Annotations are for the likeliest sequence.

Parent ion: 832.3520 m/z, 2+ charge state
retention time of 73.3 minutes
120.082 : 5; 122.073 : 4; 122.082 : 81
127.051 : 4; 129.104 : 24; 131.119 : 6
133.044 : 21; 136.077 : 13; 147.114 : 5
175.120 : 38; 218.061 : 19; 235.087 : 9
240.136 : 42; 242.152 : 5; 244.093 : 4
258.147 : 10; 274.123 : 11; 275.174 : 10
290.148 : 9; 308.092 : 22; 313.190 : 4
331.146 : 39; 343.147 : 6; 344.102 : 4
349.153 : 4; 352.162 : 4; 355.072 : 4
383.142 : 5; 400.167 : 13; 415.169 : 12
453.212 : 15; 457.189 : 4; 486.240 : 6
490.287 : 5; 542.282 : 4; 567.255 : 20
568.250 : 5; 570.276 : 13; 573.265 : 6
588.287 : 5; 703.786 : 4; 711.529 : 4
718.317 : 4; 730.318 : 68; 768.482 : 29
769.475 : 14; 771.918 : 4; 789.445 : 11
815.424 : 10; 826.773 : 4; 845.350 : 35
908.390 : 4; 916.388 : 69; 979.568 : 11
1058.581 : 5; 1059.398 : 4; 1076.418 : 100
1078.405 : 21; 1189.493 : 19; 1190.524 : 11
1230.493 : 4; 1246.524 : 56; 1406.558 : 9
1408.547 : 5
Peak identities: y1 +R (175.120); y2 +D (290.148); y3 +Y (453.212); y4 +N (567.255); y5 +Y (730.318); y6 +D (845.350); y7 +A (916.388); y8 +C[Carbamidomethyl] (1076.418); y9 +L (1189.493); y10 +G (1246.524); y11 +C[Carbamidomethyl] (1406.558); y11(2+) (703.786); b3 +GSL (258.147); b6 +C[Carbamidomethyl]GL (588.287); y8-NH3 (1059.398); b2-H2O (127.051); b3-H2O (240.136); b4-H2O (400.167); b5-H2O (457.189); b6-H2O (570.276); C[Carbamidomethyl]G internal (218.061); LC[Carbamidomethyl] internal (274.123); LC[Carbamidomethyl]G internal (331.146); immonium C(cam) (133.044); immonium Y (136.077)
Candidate: GSLC[Carbamidomethyl]GLC[Carbamidomethyl]ADYNYDR
Posterior probability: 99%
Competing matches: none
Molecular formula: C68H102N20O25S2; Share of listed intensity explained: 63%; Bond coverage: 11 of 13; Protein: Hemelipoglycoprotein, putative (IscW_ISCW012423, B7QGE2); Location: 1066-1079; Order not shown by the fragments: G1-L3

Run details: Species in the dataset: Ixodes scapularis and Oryctolagus cuniculus. For digestion, trypsin was used. Measured on Q Exactive HF.